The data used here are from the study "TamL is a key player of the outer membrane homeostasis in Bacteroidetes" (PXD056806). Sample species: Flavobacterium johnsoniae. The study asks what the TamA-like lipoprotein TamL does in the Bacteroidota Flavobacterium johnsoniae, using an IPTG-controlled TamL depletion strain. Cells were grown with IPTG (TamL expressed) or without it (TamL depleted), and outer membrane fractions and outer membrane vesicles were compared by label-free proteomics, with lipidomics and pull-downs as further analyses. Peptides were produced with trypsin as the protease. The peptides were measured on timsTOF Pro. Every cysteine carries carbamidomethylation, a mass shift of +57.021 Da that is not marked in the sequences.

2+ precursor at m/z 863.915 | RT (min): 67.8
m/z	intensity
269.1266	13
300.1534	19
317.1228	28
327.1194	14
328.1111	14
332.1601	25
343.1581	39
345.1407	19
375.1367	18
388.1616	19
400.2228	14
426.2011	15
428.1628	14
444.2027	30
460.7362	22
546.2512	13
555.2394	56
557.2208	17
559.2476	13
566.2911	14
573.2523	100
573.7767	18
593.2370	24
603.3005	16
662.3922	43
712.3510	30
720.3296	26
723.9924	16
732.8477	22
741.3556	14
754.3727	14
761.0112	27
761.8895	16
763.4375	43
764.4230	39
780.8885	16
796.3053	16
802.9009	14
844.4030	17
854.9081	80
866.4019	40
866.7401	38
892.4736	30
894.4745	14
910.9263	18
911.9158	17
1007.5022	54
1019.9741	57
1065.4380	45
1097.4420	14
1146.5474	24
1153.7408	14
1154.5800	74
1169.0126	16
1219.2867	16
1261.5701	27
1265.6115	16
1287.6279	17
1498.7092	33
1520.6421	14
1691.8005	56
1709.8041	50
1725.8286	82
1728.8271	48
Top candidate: DINTEFDETPYALAK
Match confidence: almost certain, 99%
Mods: none
Formula: C77H115N17O28
Calculated mass: 1725.8097 Da
Backbone bonds with an ion: 8 of 14
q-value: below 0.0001
From protein: Ankyrin (Fjoh_4067, A5FCJ6)
Position in protein: 465-479
Precursor neutral mass: 1725.815 Da
Identified fragments: PYA internal = 332.1601, b3 = 343.1581, NTE internal = 345.1407, b4-H2O = 426.2011, b4 = 444.2027, b5-H2O = 555.2394, b5 = 573.2523, y6 = 662.3922, b6 = 720.3296, y13-NH3++ = 741.3556, y7 = 763.4375, precursor-H2O++ = 854.9081, y8 = 892.4736, y9 = 1007.5022, b9 = 1065.4380, y10 = 1154.5800, y11-H2O = 1265.6115, y13 = 1498.7092